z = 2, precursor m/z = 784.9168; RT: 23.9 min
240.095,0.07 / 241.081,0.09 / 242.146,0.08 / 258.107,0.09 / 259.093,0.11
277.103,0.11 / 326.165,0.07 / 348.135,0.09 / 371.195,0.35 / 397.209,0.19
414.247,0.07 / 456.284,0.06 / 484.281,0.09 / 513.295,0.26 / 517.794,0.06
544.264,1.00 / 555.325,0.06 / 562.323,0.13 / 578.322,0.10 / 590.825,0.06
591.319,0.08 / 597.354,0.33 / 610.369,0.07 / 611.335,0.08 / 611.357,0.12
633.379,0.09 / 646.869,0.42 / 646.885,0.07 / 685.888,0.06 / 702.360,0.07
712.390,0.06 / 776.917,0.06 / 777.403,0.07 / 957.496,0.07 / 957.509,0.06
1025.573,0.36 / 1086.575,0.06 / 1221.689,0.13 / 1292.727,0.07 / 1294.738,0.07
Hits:
1. LQELQGRLSPVAEE (high, 99%)
Calculated monoisotopic mass: 1567.8206 Da; Share of listed intensity explained: 68%; Bonds covered: 7 of 13; Source protein: Apolipoprotein A-I (Apoa1, Q00623); Protein's organism: Mus musculus; Order taken from the database: L1-Q2, G6-S9, P10-V11
Ion assignments:
* 242.146 = b2
* 258.107 = int(QE)
* 259.093 = y2-H2O
* 277.103 = y2
* 348.135 = y3
* 371.195 = b3
* 397.209 = int(PVAE)
* 414.247 = int(GRLS)
* 456.284 = a4
* 484.281 = b4
* 513.295 = b9²⁺
* 544.264 = y5
* 590.825 = y11-H2O²⁺
* 591.319 = y11-NH3²⁺
* 611.357 = b11²⁺
* 646.869 = b12²⁺
* 957.496 = y9
* 1025.573 = b9
* 1221.689 = b11
* 1292.727 = b12

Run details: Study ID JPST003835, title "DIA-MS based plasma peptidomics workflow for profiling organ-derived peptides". Sample: Mus musculus. The study builds a DIA-MS peptidomics workflow for mouse plasma, using organ-derived peptides to make empirical spectral libraries. Peptide extracts from plasma and eleven organs were acquired by DDA and DIA, used to build libraries, and then applied to plasma DIA data. Sample details: material: plasma; extract: endogenous peptide extract. Which protease was used? None; the peptides were measured undigested. For these measurements the instrument was timsTOF HT.